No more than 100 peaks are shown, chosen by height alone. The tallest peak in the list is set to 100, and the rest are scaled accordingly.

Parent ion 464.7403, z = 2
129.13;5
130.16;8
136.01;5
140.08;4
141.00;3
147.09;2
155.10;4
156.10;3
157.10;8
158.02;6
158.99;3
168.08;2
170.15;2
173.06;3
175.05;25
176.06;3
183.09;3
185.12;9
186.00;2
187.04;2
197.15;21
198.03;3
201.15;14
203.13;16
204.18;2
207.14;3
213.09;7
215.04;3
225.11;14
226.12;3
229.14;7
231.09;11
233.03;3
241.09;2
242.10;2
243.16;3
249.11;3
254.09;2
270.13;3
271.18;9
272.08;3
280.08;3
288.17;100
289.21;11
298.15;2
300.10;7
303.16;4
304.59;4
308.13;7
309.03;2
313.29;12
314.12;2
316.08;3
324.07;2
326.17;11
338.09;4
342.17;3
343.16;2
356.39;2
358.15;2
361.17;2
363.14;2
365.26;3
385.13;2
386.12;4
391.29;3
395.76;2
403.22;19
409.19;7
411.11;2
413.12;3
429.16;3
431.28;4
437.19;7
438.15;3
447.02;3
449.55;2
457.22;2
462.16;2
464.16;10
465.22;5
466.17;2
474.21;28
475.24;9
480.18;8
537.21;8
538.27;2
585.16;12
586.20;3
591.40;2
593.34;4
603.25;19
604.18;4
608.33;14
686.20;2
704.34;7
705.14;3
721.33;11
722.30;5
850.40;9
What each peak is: 157.10 = y(1)-H2O, 175.05 = y(1), 197.15 = a(2), 207.14 = b(2)-H2O, 225.11 = b(2), 270.13 = y(2)-H2O, 271.18 = y(2)-NH3, 288.17 = y(2), 298.15 = a(3), 308.13 = b(3)-H2O, 326.17 = b(3), 386.12 = y(3)-NH3, 403.22 = y(3), 437.19 = b(4)-H2O, 457.22 = y(4)-NH3, 474.21 = y(4), 475.24 = y(4) 13C, 603.25 = y(5), 604.18 = y(5) 13C, 704.34 = y(6)
Plausible peptides:
1. (-17.03)-QLTEADLR - 99%
Mods: ammonia loss on the N-terminus | Monoisotopic mass: 927.4662 Da | Precursor mass error: -0.1 ppm | Precursor neutral mass: 927.466 Da | Order taken from the database: Q1-L2

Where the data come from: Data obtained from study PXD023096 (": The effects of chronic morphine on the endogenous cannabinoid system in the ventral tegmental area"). Source organism: Rattus norvegicus. Sample details: strain: Sprague Dawley; material: ventral tegmental area tissue; extract: RIPA lysate, SDS-PAGE in-gel trypsin digest. The mass spectrometer used for acquisition was Orbitrap Fusion Lumos. Expect fragment mass errors of up to 0.5 m/z.